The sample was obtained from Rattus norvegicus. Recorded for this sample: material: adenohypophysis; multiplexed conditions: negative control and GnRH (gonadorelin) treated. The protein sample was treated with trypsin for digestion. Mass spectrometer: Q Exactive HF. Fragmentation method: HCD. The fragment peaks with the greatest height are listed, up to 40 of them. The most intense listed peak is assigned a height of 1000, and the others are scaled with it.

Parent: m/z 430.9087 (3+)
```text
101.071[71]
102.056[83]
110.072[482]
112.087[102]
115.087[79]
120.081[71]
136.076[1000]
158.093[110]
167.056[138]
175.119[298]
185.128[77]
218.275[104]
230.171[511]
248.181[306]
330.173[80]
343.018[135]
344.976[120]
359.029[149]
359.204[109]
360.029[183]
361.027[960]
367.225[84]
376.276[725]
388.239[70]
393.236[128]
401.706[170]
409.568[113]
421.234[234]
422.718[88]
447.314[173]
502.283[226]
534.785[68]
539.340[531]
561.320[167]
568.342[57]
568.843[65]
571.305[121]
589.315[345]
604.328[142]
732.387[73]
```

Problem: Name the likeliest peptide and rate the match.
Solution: [TMT6plex]-GTNSYYK[TMT6plex] (firm)

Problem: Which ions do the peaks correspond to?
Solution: 136.076: imm Y, 230.171: whole tag, 376.276: y1, 388.239: b2, 502.283: b3, 539.340: y2, 561.320: a4, 571.305: b4-18, 589.315: b4

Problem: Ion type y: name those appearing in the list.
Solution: y1 and y2.

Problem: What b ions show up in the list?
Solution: b2, b3 and b4.